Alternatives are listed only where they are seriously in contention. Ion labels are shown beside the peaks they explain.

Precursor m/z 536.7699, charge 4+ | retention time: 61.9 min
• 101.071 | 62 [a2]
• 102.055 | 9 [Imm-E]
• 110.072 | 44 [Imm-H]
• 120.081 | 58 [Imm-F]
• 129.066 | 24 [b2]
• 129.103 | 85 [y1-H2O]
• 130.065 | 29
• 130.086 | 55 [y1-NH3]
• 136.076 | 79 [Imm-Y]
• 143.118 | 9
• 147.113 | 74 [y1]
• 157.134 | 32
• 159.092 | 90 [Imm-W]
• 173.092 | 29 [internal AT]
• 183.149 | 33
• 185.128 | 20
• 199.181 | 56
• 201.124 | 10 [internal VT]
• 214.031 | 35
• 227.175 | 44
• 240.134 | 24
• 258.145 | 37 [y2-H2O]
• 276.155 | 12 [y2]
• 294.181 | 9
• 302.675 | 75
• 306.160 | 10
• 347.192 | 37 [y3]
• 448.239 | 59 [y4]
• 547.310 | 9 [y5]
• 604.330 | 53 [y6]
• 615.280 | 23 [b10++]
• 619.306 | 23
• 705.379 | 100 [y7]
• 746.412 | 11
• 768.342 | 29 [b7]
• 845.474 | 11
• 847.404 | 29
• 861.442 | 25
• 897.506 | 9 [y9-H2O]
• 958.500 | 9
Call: GATHYTHWFQPLTGVTAEK 99%
Elemental formula: C99H142N26O28; Theoretical neutral mass: 2143.0487 Da; Error: +0.8 ppm; Intensity explained: 67%; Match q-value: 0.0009; Observed mass: 2143.050 Da

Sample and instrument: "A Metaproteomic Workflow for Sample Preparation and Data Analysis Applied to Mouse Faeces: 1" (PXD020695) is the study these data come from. Faecal microbial cells extracted in phosphate/Tween buffer, SDS lysis with bead beating, acetone/methanol precipitation, LysC/trypsin digestion, C18 StageTips; EASY-nLC 1200 with 20 cm C18 column, 113 min gradient, Q Exactive HF top-12 DDA with HCD. Sample details: organism: mouse gut metagenome; material: faeces. Proteins were subjected to digestion with trypsin. Instrument and fragmentation method: Q Exactive HF, HCD.